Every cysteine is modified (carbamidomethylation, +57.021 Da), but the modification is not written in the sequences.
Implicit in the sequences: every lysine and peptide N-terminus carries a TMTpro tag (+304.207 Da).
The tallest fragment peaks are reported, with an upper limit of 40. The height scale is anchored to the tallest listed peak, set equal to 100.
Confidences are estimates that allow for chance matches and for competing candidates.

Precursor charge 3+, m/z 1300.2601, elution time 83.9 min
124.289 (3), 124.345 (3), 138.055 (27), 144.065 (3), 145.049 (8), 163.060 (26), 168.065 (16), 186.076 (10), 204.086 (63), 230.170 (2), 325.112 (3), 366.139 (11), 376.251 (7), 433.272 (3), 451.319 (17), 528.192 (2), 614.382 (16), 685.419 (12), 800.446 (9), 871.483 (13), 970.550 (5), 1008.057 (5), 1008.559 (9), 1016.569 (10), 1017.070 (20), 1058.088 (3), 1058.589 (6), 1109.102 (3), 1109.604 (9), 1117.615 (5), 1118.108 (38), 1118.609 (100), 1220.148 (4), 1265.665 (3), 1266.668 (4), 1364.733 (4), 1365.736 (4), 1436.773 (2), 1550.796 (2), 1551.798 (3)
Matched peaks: ox HexNAc fragment 138.055 | ox HexNAc fragment 144.065 | ox HexNAc-2H2O 168.065 | ox HexNAc-H2O 186.076 | ox HexNAc 204.086 | ox HexHexNAc 366.139 | b1 376.251 | b2 433.272 | y1 451.319 | ox Hex2HexNAc 528.192 | y2 614.382 | y3 685.419 | y4 800.446 | y5 871.483 | y6 970.550 | Y0^2 1016.569 | Y0^2 iso1 1017.070 | y7 1117.615 | Y1^2 1118.108 | Y1^2 iso1 1118.609
Putative IDs:
1. AGPN[+1864.6342]GTLFVADAYK via the M+2 peak (90%)
Chemical formula: C151[13C]14H264N20[15N]4O81 | Calculated mass: 3895.7628 Da | Intensity explained: 78% | Backbone bonds with an ion: 9 of 13 | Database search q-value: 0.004 | Species: Homo sapiens | Residues the ladder does not order: P3-L7

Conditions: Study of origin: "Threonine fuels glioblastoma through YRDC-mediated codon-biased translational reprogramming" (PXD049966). Sample source (organism): Homo sapiens. The protease used was trypsin. Recorded with HCD fragmentation (instrument: Orbitrap Fusion Lumos).